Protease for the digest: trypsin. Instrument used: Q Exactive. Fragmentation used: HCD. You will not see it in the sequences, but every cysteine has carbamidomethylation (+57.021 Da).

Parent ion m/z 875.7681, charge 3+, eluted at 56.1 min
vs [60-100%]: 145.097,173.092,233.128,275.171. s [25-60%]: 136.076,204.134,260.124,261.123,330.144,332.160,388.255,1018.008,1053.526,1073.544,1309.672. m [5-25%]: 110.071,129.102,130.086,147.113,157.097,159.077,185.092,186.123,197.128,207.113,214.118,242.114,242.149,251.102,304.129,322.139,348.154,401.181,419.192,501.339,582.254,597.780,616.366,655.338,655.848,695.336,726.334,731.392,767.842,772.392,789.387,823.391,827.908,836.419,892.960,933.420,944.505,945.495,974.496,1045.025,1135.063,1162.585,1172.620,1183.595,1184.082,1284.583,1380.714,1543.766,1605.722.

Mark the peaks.
147.11 y1 +K | 204.13 y2 +G | 275.17 y3 +A | 388.26 y4 +I | 501.34 y5 +I | 616.37 y6 +D | 731.39 y7 +D | 944.51 y9 +NV | 1073.54 y10 +E | 1172.62 y11 +V | 1309.67 y12 +H | 655.34 y12^2 | 1380.71 y13 +A | 1543.77 y14 +Y | 772.39 y14^2 | 836.42 y15^2 +Q | 892.96 y16^2 +L | 974.50 y17^2 +Y | 1018.01 y18^2 +S | 1053.53 y19^2 +A | 1135.06 y20^2 +Y | 1183.60 y21^2 +P | 789.39 y21^3 | 173.09 b2 +TA | 260.12 b3 +S | 129.10 y1-H2O | 130.09 y1-NH3 | 186.12 y2-H2O | 827.91 y15-NH3^2 | 242.11 b3-H2O | 145.10 a2 | 157.10 int SP-CO | 159.08 int AS | 185.09 int SP | 214.12 int NV | 233.13 int PY-CO | 242.15 int LQ | 251.10 int SY | 261.12 int PY | 304.13 int YAS-H2O | 322.14 int YAS | 330.14 int SPY-H2O | 332.16 int PYA | 348.15 int SPY | 419.19 int ASPY | 582.25 int PYASY | 695.34 int PYASYL | 110.07 imm. H | 136.08 imm. Y

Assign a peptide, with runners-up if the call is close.
TASPYASYLQYAHVENVDDIIAGK
Probability: 99%